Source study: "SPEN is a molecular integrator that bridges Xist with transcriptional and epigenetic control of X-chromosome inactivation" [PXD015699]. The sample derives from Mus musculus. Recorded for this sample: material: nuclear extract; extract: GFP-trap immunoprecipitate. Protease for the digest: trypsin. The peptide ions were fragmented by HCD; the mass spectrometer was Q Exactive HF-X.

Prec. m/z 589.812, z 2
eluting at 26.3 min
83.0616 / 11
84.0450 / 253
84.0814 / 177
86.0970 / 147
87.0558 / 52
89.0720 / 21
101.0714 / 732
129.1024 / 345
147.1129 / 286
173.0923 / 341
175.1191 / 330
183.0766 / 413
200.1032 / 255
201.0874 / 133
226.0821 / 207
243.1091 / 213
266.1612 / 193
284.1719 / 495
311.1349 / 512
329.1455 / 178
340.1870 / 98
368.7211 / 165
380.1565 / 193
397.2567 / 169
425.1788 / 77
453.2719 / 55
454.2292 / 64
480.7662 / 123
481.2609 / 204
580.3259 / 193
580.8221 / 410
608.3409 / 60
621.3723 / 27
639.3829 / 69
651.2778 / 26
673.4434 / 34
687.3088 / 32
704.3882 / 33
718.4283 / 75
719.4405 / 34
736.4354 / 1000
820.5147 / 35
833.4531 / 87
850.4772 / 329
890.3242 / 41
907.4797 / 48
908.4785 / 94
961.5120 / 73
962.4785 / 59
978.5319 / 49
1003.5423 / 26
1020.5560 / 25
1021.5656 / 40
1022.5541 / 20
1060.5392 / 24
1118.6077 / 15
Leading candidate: EAQNPELLHK
Probability: 99%
PTMs: none; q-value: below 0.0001; Species: Mus musculus; Stretches of unproven order: E1-A2, E6-L7
Interpreted peaks: 736.4354 y6, 101.0714 imm Q, 311.1349 b3-H2O, 284.1719 y2, 183.0766 b2-H2O, 129.1024 y1-H2O, 173.0923 a2, 850.4772 y7, 147.1129 y1, 200.1032 int(AQ), 84.0450 imm E-H2O, 243.1091 int(QN), 481.2609 y8-NH3++, 266.1612 y2-H2O, 329.1455 b3, 84.0814 imm K-NH3, 397.2567 y3, 368.7211 y6++, 86.0970 imm L/I, 201.0874 b2, 480.7662 y8-H2O++, 340.1870 int(PEL), 833.4531 y7-NH3, 425.1788 b4-H2O, 718.4283 y6-H2O, 961.5120 y8-NH3, 639.3829 y5, 454.2292 int(NPEL), 453.2719 int(PELL), 87.0558 imm N, 978.5319 y8, 621.3723 y5-H2O, 651.2778 b6-H2O